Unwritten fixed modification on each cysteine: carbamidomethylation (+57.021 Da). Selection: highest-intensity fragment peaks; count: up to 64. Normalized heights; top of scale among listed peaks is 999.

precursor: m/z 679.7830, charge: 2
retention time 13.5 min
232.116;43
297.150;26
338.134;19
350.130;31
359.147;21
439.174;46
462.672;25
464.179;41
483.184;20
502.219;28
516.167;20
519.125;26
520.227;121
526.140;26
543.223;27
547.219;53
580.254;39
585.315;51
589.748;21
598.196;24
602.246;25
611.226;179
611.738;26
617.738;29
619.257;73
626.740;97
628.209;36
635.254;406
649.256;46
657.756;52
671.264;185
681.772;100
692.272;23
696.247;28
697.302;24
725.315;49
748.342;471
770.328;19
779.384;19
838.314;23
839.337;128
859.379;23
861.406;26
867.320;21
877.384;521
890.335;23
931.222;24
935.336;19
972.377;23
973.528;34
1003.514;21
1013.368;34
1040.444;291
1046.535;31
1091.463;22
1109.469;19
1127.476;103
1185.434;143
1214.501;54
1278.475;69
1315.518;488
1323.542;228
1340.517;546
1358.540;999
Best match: SGSSYEIDDETR
ID confidence: 99%
Chemical formula: C54H83N15O26
Error: -8.8 ppm
Intensity explained: 40%
Bonds covered: 7 of 11
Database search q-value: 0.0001
Taxon: Periconia digitata
Observed mass: 1357.551 Da
Residues the ladder does not order: S1-G2, D9-R12
What each peak is:
232.116;43 "?"
297.150;26 "?"
338.134;19 "internal SSY"
350.130;31 "?"
359.147;21 "?"
439.174;46 "?"
462.672;25 "?"
464.179;41 "b5-H2O"
483.184;20 "?"
502.219;28 "y4-H2O"
516.167;20 "?"
519.125;26 "?"
520.227;121 "y4"
526.140;26 "?"
543.223;27 "?"
547.219;53 "?"
580.254;39 "?"
585.315;51 "?"
589.748;21 "?"
598.196;24 "?"
602.246;25 "?"
611.226;179 "b6"
611.738;26 "?"
617.738;29 "?"
619.257;73 "?"
626.740;97 "?"
628.209;36 "?"
635.254;406 "y5"
649.256;46 "?"
657.756;52 "?"
671.264;185 "precursor-NH3(2+)"
681.772;100 "?"
692.272;23 "?"
696.247;28 "?"
697.302;24 "?"
725.315;49 "?"
748.342;471 "y6"
770.328;19 "?"
779.384;19 "?"
838.314;23 "?"
839.337;128 "b8"
859.379;23 "y7-H2O"
861.406;26 "?"
867.320;21 "?"
877.384;521 "y7"
890.335;23 "?"
931.222;24 "?"
935.336;19 "?"
972.377;23 "?"
973.528;34 "?"
1003.514;21 "?"
1013.368;34 "?"
1040.444;291 "y8"
1046.535;31 "?"
1091.463;22 "?"
1109.469;19 "y9-H2O"
1127.476;103 "y9"
1185.434;143 "?"
1214.501;54 "y10"
1278.475;69 "?"
1315.518;488 "?"
1323.542;228 "?"
1340.517;546 "?"
1358.540;999 "?"

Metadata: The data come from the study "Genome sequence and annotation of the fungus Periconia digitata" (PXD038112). In terms of species, the sample is from Periconia digitata. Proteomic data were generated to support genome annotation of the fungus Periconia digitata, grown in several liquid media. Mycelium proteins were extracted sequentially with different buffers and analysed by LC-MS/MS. Sample conditions: strain: Y3 (CNCM I-4278); material: mycelium. Peptides were generated by digestion with trypsin. Data were collected on timsTOF Pro.